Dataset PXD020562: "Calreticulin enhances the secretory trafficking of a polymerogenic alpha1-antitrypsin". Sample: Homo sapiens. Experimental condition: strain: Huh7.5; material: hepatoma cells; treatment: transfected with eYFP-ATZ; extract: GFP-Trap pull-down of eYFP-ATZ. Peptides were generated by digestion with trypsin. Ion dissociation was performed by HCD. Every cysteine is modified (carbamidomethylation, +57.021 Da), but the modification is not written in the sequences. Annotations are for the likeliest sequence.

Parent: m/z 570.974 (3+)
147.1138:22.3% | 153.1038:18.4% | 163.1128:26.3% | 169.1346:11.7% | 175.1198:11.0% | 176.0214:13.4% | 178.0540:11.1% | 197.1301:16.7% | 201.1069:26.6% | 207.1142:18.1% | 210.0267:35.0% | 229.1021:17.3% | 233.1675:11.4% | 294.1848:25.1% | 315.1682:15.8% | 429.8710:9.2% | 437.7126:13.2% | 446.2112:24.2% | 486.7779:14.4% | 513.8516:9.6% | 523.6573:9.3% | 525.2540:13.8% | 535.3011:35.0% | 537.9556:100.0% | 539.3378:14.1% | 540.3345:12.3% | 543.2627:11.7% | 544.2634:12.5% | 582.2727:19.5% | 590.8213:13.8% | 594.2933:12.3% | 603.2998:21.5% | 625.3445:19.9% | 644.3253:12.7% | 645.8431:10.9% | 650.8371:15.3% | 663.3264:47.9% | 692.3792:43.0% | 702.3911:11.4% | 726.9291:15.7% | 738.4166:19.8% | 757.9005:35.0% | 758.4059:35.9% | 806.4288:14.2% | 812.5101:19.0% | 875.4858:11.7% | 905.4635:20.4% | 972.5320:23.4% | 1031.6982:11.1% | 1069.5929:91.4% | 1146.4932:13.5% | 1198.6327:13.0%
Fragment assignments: 147.11 y1 +K; 294.18 y2 +F; 625.34 y5 +MSI; 738.42 y6 +L; 875.49 y7 +H; 972.53 y8 +P; 486.78 y8²⁺; 1069.59 y9 +P; 535.30 y9²⁺; 1198.63 y10 +E; 692.38 y12²⁺ +GK; 757.90 y13²⁺ +M; 806.43 y14²⁺ +P; 537.96 y14³⁺; 197.13 b2 +VP; 590.82 y10-H2O²⁺; 644.33 b12-NH3²⁺; 169.13 a2; 315.17 internal-GKE; 446.21 internal-MGKE; 543.26 internal-PMGKE; 758.41 y13²⁺ M+1
Rank 1: VPMGKEPPHLMSIFK
Est. probability: 99%
Modifications: none
Elemental formula: C79H127N19O19S2
Matched intensity: 55%
Bond coverage: 11 of 14
Taxon: Homo sapiens